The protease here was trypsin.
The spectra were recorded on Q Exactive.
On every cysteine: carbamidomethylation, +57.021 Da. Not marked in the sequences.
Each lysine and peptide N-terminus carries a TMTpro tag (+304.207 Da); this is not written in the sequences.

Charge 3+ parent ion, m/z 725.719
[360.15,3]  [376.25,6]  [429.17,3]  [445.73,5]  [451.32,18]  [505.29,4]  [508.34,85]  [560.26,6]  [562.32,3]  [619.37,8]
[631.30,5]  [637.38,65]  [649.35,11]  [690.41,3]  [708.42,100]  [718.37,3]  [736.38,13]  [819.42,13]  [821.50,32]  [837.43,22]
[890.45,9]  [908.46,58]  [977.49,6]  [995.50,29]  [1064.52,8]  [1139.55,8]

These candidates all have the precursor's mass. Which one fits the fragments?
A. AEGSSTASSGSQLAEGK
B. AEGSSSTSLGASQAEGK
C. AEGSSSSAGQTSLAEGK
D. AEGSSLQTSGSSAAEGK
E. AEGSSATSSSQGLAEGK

Result: A, AEGSSTASSGSQLAEGK.

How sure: confident
Identified fragments: 360.15 internal SGSQ, 376.25 b1+, 451.32 y1+, 505.29 b2+, 508.34 y2+, 562.32 b3+, 619.37 y3-H2O+, 637.38 y3+, 649.35 b4+, 690.41 y4-H2O+, 708.42 y4+, 718.37 b5-H2O+, 736.38 b5+, 819.42 b6-H2O+, 821.50 y5+, 837.43 b6+, 890.45 b7-H2O+, 908.46 b7+, 977.49 b8-H2O+, 995.50 b8+, 1064.52 b9-H2O+, 1139.55 b10+